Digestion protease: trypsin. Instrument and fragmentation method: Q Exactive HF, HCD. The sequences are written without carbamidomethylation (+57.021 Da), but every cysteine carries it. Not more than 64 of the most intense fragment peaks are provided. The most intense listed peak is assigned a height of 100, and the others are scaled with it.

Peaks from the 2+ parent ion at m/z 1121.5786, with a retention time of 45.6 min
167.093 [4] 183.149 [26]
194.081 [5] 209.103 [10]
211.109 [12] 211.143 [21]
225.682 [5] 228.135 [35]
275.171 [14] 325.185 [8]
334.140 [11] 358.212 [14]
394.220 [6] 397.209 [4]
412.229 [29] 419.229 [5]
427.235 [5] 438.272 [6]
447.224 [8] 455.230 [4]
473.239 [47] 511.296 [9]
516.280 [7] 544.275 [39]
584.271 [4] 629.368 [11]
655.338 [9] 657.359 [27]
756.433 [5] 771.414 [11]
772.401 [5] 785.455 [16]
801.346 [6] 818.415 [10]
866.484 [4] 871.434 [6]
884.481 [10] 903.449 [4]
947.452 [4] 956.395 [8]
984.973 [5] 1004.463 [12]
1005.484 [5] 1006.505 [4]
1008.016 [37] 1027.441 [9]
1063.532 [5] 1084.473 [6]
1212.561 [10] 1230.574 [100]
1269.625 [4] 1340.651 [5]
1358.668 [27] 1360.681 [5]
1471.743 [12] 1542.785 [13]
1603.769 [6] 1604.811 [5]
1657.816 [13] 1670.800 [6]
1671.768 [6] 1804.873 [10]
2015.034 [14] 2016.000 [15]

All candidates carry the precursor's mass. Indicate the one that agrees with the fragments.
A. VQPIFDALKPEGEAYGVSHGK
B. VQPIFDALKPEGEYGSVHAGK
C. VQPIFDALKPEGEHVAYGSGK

B

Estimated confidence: 99%
Labelled peaks:
  183.149 internal PI-CO
  209.103 internal HA
  211.109 b2-NH3
  211.143 internal PI
  228.135 b2
  275.171 y3
  325.185 b3
  334.140 internal FDA
  358.212 internal PIF
  394.220 y4-H2O
  412.229 y4
  438.272 b4
  447.224 internal IFDA
  473.239 internal PIFD
  511.296 y5
  544.275 internal PIFDA
  657.359 internal PIFDAL
  771.414 b7
  818.415 y8
  866.484 b8-H2O
  884.481 b8
  947.452 y9
  1004.463 y10
  1008.016 y19 2+
  1063.532 y20-NH3 2+
  1212.561 y12-H2O
  1230.574 y12
  1340.651 y13-H2O
  1358.668 y13
  1471.743 y14
  1542.785 y15
  1657.816 y16
  1804.873 y17
  2015.034 y19